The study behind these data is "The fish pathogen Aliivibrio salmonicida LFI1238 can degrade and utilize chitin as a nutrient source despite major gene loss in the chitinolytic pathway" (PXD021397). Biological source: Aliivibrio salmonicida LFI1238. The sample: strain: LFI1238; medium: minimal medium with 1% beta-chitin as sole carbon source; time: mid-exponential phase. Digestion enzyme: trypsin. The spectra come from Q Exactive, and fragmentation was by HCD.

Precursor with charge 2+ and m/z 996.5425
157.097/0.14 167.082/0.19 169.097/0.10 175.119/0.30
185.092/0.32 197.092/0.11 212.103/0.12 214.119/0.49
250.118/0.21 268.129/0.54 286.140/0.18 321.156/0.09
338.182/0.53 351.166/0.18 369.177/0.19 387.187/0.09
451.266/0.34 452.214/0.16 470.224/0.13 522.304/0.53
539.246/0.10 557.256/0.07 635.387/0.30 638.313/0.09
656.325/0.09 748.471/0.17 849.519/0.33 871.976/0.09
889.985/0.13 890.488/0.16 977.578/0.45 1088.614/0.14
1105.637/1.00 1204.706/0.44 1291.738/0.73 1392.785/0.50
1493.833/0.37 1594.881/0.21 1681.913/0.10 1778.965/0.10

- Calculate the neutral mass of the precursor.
  1991.070 Da, where the mass equals 2 times (m/z − 1.00728).

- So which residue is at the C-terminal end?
  Residue: arginine (R).

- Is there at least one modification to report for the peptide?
  No, none to report.

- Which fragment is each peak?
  {"1105.637": "y9", "1291.738": "y11", "268.129": "PST-18 internal", "338.182": "y2", "522.304": "y4", "1392.785": "y12", "214.119": "b2", "977.578": "y8", "1204.706": "y10", "1493.833": "y13", "451.266": "y3", "849.519": "y7", "185.092": "PS internal", "635.387": "y5", "175.119": "y1", "1594.881": "y14", "167.082": "PS-18 internal", "286.140": "PST internal", "748.471": "y6", "890.488": "y16^2 isotope", "1088.614": "y9-17", "157.097": "PS-28 internal", "889.985": "y16^2", "212.103": "NP internal", "197.092": "b2-17", "1681.913": "y15", "1778.965": "y16", "387.187": "PSTT internal", "321.156": "y2-17"}

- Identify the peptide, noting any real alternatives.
  1) VNPSTTTSVQQTLLAIYR: secure